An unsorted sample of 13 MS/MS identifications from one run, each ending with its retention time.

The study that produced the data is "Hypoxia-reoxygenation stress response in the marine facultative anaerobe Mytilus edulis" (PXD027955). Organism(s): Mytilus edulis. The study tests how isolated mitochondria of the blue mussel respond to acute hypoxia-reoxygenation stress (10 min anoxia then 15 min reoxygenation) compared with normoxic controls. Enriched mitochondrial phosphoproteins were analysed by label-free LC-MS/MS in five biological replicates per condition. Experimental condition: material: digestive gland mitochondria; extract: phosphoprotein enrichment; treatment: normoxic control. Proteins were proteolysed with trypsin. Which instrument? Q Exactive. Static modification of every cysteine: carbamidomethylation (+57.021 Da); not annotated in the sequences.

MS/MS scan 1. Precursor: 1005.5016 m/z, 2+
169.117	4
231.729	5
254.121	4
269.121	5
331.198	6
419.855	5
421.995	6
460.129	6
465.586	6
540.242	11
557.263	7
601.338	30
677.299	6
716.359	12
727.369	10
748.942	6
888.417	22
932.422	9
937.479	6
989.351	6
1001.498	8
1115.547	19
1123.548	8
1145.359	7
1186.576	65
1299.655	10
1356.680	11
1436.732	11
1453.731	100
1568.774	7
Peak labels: 331.20 = y3, 601.34 = y5, 716.36 = y6, 888.42 = y8, 1001.50 = y9, 1115.55 = y10, 1186.58 = y11, 1299.66 = y12, 1356.68 = y13, 1453.73 = y14, 727.37 = y14++, 557.26 = b5, 540.24 = b5-NH3, 269.12 = int(NPG)
Sequences that fit:
#1 LTNNNPGIANLGDDNRPSK: confident, 99%
RT: 50.7 min

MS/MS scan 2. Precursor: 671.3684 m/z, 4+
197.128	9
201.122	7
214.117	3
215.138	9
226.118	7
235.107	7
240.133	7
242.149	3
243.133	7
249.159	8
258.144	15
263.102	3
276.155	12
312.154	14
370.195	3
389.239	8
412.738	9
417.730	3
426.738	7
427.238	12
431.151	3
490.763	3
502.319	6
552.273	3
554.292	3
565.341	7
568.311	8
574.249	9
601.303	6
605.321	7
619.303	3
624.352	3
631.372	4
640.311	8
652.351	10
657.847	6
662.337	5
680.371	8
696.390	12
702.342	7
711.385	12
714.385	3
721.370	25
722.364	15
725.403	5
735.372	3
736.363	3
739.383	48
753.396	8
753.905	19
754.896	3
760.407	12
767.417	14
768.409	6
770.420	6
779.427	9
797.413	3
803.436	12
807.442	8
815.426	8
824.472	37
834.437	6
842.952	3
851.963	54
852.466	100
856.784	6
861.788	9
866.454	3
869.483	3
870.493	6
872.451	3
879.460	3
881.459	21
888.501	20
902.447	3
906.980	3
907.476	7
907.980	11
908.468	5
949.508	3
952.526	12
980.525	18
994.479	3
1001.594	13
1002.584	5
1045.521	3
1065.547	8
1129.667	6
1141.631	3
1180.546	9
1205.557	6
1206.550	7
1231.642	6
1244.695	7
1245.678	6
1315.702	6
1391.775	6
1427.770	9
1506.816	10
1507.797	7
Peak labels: 276.16 = y2, 389.24 = y3, 502.32 = y4, 631.37 = y5, 760.41 = y6, 888.50 = y7, 1001.59 = y8, 1129.67 = y9, 565.34 = y9++, 1244.70 = y10, 1391.78 = y11, 696.39 = y11++, 1506.82 = y12, 753.91 = y12++, 803.44 = y13++, 851.96 = y14++, 568.31 = y14+++, 861.79 = y23+++, 214.12 = b2, 427.24 = b4, 652.35 = b7, 739.38 = b8, 370.20 = b8++, 852.47 = b9, 426.74 = b9++, 980.53 = b10, 490.76 = b10++, 258.14 = y2-H2O, 870.49 = y7-H2O, 842.95 = y14-H2O++, 906.98 = y15-H2O++, 907.48 = y15-NH3++, 721.37 = b8-H2O, 722.36 = b8-NH3, 417.73 = b9-H2O++, 624.35 = a7, 711.39 = a8, 824.47 = a9, 952.53 = a10, 197.13 = int(PV), 201.12 = int(SL), 215.14 = int(EL-CO), 226.12 = int(QP), 235.11 = int(DF-CO), 242.15 = int(LQ), 243.13 = int(EL), 263.10 = int(DF), 312.15 = int(PVD), 554.29 = int(PGASLQ), 574.25 = int(PVDFD), 702.34 = int(PVDFDK), 907.98 = y15-NH3++ 13C
Sequences that fit:
#1 VNGRPGASLQPVDFDKIKEELIEK: confident, 99%
RT: 99.5 min

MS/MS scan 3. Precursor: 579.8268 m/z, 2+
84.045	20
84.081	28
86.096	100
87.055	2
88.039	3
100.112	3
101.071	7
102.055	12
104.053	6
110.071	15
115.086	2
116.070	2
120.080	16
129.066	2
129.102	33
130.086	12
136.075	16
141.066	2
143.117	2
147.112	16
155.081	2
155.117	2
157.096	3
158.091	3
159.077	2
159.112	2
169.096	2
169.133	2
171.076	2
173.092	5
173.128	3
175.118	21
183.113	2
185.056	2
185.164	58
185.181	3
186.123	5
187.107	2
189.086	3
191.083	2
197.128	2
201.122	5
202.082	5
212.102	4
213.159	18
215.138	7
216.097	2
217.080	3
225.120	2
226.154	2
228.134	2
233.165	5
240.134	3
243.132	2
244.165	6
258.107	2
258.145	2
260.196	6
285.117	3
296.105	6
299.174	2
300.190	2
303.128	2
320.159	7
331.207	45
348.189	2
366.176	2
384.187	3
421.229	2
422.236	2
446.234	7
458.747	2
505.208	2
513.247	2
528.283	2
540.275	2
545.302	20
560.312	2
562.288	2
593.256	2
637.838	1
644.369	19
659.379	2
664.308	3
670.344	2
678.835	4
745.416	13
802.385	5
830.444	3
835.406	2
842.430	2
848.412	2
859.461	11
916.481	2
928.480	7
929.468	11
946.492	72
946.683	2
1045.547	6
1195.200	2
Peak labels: 175.12 = y1, 331.21 = y3, 446.23 = y4, 545.30 = y5, 644.37 = y6, 745.42 = y7, 859.46 = y8, 946.49 = y9, 213.16 = b2, 300.19 = b3, 158.09 = y1-NH3, 842.43 = y8-NH3, 421.23 = y8-H2O++, 928.48 = y9-H2O, 929.47 = y9-NH3, 185.16 = a2, 129.10 = int(GV-CO), 157.10 = int(GV), 159.11 = int(VS-CO), 169.10 = int(VS-H2O), 173.13 = int(TV-CO), 183.11 = int(TV-H2O), 187.11 = int(VS), 201.12 = int(TV), 202.08 = int(SN), 216.10 = int(NT), 285.12 = int(SNT-H2O), 303.13 = int(SNT), 86.10 = immonium L/I, 87.06 = immonium N, 88.04 = immonium D
Sequences that fit:
#1 IVSNTVVDGVR: confident, 99%
RT: 51.4 min

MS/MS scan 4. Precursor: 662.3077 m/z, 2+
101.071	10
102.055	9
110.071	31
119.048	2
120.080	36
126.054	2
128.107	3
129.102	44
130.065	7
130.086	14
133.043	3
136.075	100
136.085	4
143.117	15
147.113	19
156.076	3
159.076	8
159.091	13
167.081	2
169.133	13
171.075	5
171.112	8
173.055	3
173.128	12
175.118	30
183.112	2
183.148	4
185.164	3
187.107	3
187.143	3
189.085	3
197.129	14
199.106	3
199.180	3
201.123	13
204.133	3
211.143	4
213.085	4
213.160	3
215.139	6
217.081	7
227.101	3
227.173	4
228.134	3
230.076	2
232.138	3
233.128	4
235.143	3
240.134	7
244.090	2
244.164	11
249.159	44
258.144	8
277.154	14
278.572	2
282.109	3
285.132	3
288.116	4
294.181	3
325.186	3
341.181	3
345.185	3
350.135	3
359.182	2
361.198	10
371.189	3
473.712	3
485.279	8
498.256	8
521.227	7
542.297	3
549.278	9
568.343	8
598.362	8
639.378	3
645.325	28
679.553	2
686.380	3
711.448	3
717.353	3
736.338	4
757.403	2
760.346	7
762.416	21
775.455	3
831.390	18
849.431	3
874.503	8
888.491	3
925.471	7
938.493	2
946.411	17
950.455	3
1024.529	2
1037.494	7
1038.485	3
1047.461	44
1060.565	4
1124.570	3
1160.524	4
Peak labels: 175.12 = y1, 361.20 = y2, 498.26 = y3, 645.33 = y4, 760.35 = y5, 831.39 = y6, 946.41 = y7, 473.71 = y7++, 1047.46 = y8, 277.15 = b2, 249.16 = a2, 187.14 = int(LT-CO), 189.09 = int(TD-CO), 197.13 = int(LT-H2O), 215.14 = int(LT), 217.08 = int(TD), 285.13 = int(FH), 288.12 = int(TDA), 110.07 = immonium H, 120.08 = immonium F, 136.08 = immonium Y, 159.09 = immonium W
Sequences that fit:
#1 YLTDADFHWR: confident, 99%
RT: 88.7 min

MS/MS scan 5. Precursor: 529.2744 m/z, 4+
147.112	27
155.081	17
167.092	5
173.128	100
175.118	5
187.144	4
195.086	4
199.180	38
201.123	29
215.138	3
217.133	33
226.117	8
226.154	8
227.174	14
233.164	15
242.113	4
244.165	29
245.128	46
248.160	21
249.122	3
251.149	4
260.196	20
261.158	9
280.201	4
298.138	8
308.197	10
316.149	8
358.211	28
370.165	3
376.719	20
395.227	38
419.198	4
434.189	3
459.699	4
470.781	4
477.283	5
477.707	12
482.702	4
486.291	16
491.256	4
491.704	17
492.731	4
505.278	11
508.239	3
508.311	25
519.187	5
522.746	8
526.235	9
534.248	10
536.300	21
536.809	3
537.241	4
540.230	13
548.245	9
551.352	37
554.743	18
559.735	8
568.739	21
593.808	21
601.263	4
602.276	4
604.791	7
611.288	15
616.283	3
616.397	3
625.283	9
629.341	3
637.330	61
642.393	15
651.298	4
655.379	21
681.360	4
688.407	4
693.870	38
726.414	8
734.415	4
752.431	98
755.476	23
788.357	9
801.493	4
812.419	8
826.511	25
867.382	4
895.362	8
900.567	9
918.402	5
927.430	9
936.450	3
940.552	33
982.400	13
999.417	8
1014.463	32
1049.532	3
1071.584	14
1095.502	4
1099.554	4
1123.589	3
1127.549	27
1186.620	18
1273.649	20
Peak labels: 147.11 = y1, 248.16 = y2, 395.23 = y3, 508.31 = y4, 655.38 = y5, 752.43 = y6, 376.72 = y6++, 155.08 = b2, 242.11 = b3, 999.42 = b10, 568.74 = b11++, 625.28 = b12++, 734.42 = y6-H2O, 559.74 = b11-H2O++, 616.28 = b12-H2O++, 358.21 = int(IPF), 505.28 = int(PFIF)
Sequences that fit:
#1 GPSSESM(+15.99)HLGHLIPFIFTK: confident, 99%
RT: 99.3 min

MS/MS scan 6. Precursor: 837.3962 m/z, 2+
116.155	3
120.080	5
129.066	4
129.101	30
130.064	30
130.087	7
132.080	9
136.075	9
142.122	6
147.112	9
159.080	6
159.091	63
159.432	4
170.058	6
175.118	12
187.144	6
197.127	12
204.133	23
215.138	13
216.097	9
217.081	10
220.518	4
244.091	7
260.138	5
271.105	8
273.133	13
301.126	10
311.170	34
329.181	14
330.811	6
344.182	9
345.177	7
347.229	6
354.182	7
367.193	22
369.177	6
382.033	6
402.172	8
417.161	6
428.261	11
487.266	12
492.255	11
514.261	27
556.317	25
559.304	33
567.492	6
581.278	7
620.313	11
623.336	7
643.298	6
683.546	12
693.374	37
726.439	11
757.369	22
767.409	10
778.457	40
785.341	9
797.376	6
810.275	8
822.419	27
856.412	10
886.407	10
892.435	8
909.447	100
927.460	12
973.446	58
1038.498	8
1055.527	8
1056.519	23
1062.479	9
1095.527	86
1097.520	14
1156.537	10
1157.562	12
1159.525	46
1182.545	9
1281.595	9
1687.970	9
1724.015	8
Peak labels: 175.12 = y1, 492.26 = y4, 620.31 = y5, 757.37 = y6, 886.41 = y7, 973.45 = y8, 1159.53 = y9, 215.14 = b2, 329.18 = b3, 1182.55 = b9, 428.26 = y4-CH4SO, 556.32 = y5-CH4SO, 693.37 = y6-CH4SO, 822.42 = y7-CH4SO, 909.45 = y8-CH4SO, 1095.53 = y9-CH4SO, 197.13 = b2-H2O, 311.17 = b3-H2O, 187.14 = a2, 402.17 = int(TNW), 159.09 = immonium W
Sequences that fit:
#1 ITNWWSEHQGM(+15.99)LR: confident, 99%
RT: 72.2 min

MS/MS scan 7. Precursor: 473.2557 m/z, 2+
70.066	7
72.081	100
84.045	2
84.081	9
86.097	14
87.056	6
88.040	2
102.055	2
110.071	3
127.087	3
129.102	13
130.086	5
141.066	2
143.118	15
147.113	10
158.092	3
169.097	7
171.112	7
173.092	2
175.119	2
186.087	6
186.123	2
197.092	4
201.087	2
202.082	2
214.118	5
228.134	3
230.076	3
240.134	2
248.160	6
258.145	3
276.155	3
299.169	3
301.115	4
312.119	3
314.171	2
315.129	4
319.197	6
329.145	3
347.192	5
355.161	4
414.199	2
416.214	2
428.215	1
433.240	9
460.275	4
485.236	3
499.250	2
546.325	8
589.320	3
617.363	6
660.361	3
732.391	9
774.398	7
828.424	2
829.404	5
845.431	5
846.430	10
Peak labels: 147.11 = y1, 248.16 = y2, 319.20 = y3, 433.24 = y4, 546.33 = y5, 617.36 = y6, 732.39 = y7, 846.43 = y8, 214.12 = b2, 329.15 = b3, 129.10 = y1-H2O, 130.09 = y1-NH3, 416.21 = y4-NH3, 828.42 = y8-H2O, 829.40 = y8-NH3, 197.09 = b2-NH3, 312.12 = b3-NH3, 186.12 = a2, 158.09 = int(NA-CO), 173.09 = int(AT), 186.09 = int(NA), 202.08 = int(ND-CO), 228.13 = int(LN), 230.08 = int(ND), 299.17 = int(ALN), 301.12 = int(NDA), 414.20 = int(NDAL), 72.08 = immonium V, 84.08 = immonium K-NH3, 86.10 = immonium L/I, 87.06 = immonium N, 88.04 = immonium D
Sequences that fit:
#1 VNDALNATK: confident, 99%
RT: 21.7 min

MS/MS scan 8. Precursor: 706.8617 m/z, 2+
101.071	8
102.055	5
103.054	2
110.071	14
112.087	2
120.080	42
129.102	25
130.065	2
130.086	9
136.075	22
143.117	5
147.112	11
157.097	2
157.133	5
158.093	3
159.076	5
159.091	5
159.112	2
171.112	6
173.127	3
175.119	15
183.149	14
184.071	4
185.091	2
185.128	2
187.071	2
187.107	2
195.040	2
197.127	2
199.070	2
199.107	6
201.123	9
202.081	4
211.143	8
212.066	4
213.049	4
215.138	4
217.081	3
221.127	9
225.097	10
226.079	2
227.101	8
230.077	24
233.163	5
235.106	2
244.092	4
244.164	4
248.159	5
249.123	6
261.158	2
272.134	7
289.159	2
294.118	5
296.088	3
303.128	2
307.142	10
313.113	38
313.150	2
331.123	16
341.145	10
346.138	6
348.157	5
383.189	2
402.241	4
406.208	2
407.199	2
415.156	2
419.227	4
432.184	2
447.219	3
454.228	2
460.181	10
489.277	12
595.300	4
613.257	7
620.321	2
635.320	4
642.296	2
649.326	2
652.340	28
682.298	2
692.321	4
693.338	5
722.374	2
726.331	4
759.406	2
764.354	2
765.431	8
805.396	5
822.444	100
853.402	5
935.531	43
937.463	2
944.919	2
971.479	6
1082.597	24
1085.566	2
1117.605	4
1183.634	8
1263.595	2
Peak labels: 175.12 = y1, 289.16 = y2, 402.24 = y3, 489.28 = y4, 652.34 = y5, 765.43 = y6, 822.44 = y7, 935.53 = y8, 1082.60 = y9, 1183.63 = y10, 230.08 = b2, 331.12 = b3, 158.09 = y1-NH3, 272.13 = y2-NH3, 635.32 = y5-NH3, 212.07 = b2-H2O, 213.05 = b2-NH3, 313.11 = b3-H2O, 460.18 = b4-H2O, 202.08 = a2, 303.13 = a3, 143.12 = int(IG-CO), 171.11 = int(IG), 173.13 = int(SI-CO), 199.07 = int(DT-H2O), 201.12 = int(SI), 217.08 = int(DT), 221.13 = int(TF-CO), 233.16 = int(FI-CO), 249.12 = int(TF), 261.16 = int(FI), 419.23 = int(TFIG), 112.09 = immonium R-NH3, 120.08 = immonium F, 136.08 = immonium Y
Sequences that fit:
#1 NDTFIGIYSINR: confident, 99%
RT: 100.6 min

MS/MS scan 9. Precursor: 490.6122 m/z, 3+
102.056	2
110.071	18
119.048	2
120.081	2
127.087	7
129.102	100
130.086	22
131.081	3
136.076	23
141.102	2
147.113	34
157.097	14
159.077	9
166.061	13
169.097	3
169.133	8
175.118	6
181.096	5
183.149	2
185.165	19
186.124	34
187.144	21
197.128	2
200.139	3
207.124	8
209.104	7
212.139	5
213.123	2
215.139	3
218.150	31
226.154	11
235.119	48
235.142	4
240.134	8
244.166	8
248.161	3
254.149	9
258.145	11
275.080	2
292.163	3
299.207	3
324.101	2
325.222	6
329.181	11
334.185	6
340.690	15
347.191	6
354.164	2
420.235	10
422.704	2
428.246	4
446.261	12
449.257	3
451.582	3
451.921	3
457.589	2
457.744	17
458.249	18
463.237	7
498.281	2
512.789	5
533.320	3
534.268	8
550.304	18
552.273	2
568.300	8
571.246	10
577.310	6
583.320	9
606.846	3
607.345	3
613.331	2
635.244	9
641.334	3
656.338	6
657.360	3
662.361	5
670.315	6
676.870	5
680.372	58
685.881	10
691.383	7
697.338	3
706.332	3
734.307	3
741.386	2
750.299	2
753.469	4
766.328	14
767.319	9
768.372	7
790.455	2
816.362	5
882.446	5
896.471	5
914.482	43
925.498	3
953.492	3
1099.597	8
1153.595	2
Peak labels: 147.11 = y1, 218.15 = y2, 347.19 = y3, 446.26 = y4, 583.32 = y5, 292.16 = y5++, 680.37 = y6, 340.69 = y6++, 914.48 = y8, 457.74 = y8++, 1099.60 = y10, 550.30 = y10++, 606.85 = y11++, 685.88 = y13++, 457.59 = y13+++, 157.10 = b2, 258.15 = b3, 428.25 = b5, 790.46 = b8, 512.79 = b10++, 662.36 = b13++, 130.09 = y1-NH3, 200.14 = y2-H2O, 329.18 = y3-H2O, 896.47 = y8-H2O, 676.87 = y13-H2O++, 240.13 = b3-H2O, 129.10 = a2, 131.08 = int(GT-CO), 159.08 = int(GT), 186.12 = int(GK), 187.14 = int(TI-CO), 197.13 = int(TI-H2O), 207.12 = int(PH-CO), 215.14 = int(TI), 226.15 = int(KP), 235.12 = int(PH), 299.21 = int(IGK), 334.19 = int(PHV), 420.24 = int(GKPH), 534.27 = int(PHVEA), 568.30 = int(PHPHV), 697.34 = int(PHPHVE), 102.06 = immonium E, 110.07 = immonium H, 458.25 = y8++ 13C, 607.35 = y11++ 13C
Sequences that fit:
#1 VGTIGKPHPHVEAK: confident, 99%
RT: 12.3 min

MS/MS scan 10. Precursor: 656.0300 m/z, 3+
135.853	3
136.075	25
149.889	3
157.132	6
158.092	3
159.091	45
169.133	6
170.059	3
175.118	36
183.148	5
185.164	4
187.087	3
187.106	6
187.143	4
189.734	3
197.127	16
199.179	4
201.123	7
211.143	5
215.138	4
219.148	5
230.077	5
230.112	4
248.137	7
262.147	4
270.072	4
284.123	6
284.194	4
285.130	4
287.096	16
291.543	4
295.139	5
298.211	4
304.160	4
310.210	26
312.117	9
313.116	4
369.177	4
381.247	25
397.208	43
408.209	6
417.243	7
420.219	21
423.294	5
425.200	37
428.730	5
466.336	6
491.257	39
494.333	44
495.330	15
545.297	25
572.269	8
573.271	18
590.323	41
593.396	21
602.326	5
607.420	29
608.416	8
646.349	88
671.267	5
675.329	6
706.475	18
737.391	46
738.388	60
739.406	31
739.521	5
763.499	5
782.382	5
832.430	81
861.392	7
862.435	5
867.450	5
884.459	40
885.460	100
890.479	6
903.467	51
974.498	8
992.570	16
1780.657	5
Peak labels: 175.12 = y1, 304.16 = y2, 417.24 = y3, 545.30 = y4, 646.35 = y5, 832.43 = y6, 903.47 = y7, 974.50 = y8, 211.14 = b2, 310.21 = b3, 423.29 = b4, 494.33 = b5, 607.42 = b6, 706.48 = b7, 763.50 = b8, 992.57 = b10, 158.09 = y1-NH3, 408.21 = y6-NH3++, 885.46 = y7-H2O, 183.15 = a2, 466.34 = a5, 169.13 = int(PV-CO), 197.13 = int(PV), 230.08 = int(ND), 230.11 = int(TQ), 284.19 = int(VIA), 287.10 = int(GND), 298.21 = int(IAL), 381.25 = int(PVIA), 593.40 = int(PVIALV), 159.09 = immonium W
Sequences that fit:
#1 IPVIALVGNDAAWTQIER: confident, 99%
RT: 129.9 min

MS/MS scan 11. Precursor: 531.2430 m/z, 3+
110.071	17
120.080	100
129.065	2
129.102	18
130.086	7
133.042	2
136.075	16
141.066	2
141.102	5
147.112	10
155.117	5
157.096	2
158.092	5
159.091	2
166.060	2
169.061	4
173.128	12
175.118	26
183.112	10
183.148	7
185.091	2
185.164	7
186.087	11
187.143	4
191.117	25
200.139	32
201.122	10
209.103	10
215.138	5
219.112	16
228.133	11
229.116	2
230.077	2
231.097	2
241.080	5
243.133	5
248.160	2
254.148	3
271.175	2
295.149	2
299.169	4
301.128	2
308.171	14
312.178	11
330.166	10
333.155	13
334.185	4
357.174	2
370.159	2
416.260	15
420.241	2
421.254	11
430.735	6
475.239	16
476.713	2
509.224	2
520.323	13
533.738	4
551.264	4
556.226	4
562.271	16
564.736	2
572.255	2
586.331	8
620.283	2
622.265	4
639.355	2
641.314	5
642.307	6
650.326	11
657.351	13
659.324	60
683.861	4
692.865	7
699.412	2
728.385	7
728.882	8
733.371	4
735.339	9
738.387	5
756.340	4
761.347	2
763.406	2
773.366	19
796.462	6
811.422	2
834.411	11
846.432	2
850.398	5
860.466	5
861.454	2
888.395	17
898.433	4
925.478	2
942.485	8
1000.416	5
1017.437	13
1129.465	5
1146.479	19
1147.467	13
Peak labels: 175.12 = y1, 312.18 = y2, 475.24 = y3, 562.27 = y4, 659.32 = y5, 330.17 = y5++, 773.37 = y6, 888.40 = y7, 1017.44 = y8, 509.22 = y8++, 1146.48 = y9, 219.11 = b2, 333.16 = b3, 158.09 = y1-NH3, 295.15 = y2-NH3, 641.31 = y5-H2O, 756.34 = y6-NH3, 1000.42 = y8-NH3, 564.74 = y9-H2O++, 191.12 = a2, 157.10 = int(PS-CO), 185.09 = int(PS), 186.09 = int(AN), 200.14 = int(NI-CO), 215.14 = int(IE-CO), 228.13 = int(NI), 230.08 = int(DN), 243.13 = int(IE), 299.17 = int(ANI), 301.13 = int(YH), 357.17 = int(NIE), 110.07 = immonium H, 120.08 = immonium F, 136.08 = immonium Y
Sequences that fit:
#1 FANIEEDNPSYHR: confident, 99%
RT: 53.6 min

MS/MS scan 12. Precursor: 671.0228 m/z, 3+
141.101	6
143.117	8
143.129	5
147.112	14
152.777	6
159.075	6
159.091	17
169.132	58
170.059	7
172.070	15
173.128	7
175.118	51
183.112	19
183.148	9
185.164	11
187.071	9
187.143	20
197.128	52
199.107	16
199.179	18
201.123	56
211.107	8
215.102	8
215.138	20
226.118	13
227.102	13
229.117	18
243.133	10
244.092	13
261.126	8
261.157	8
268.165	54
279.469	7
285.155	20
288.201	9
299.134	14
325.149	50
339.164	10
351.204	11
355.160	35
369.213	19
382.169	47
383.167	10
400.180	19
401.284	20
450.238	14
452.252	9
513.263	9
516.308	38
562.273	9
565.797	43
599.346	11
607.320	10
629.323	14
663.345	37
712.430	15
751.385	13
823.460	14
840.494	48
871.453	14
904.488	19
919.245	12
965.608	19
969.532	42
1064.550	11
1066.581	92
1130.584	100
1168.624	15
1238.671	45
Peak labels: 175.12 = y1, 288.20 = y2, 401.28 = y3, 516.31 = y4, 663.35 = y5, 904.49 = y7, 1130.58 = y9, 565.80 = y9++, 229.12 = b2, 400.18 = b4, 513.26 = b5, 599.35 = y5-CH4SO, 712.43 = y6-CH4SO, 969.53 = y8-CH4SO, 1066.58 = y9-CH4SO, 1238.67 = y11-CH4SO, 211.11 = b2-H2O, 325.15 = b3-H2O, 382.17 = b4-H2O, 201.12 = a2, 268.17 = int(GIP), 285.16 = int(NGI), 355.16 = int(PEQ), 369.21 = int(PVAT)
Sequences that fit:
#1 EVNGIPVATPEQLM(+15.99)DIIR: confident, 99%
RT: 123.5 min

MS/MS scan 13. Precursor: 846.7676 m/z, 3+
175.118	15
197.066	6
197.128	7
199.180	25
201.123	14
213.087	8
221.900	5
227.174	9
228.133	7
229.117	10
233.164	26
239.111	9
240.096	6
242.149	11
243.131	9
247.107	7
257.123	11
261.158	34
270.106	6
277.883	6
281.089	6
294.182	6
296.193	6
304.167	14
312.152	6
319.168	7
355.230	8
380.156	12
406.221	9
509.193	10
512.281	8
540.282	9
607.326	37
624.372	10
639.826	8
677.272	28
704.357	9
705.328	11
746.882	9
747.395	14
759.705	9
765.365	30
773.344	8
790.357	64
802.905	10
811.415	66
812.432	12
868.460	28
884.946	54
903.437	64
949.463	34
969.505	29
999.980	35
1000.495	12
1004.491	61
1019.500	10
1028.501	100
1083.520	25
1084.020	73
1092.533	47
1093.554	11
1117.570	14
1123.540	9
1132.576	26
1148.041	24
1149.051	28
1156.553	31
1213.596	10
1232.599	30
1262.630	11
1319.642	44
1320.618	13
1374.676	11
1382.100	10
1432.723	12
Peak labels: 175.12 = y1, 304.17 = y2, 607.33 = y4, 639.83 = y11++, 746.88 = y13++, 811.42 = y14++, 884.95 = y15++, 949.46 = y16++, 999.98 = y17++, 1028.50 = y18++, 1092.53 = y19++, 1156.55 = y20++, 227.17 = b2, 355.23 = b3, 704.36 = y5-H2O, 705.33 = y5-NH3, 1374.68 = y12-NH3, 802.91 = y14-NH3++, 1019.50 = y18-H2O++, 1083.52 = y19-H2O++, 1084.02 = y19-NH3++, 1148.04 = y20-NH3++, 199.18 = a2, 242.15 = int(LQ), 257.12 = int(QQ)
Sequences that fit:
#1 ILQQGTEFETLAETALADRFER: confident, 99%
RT: 131.8 min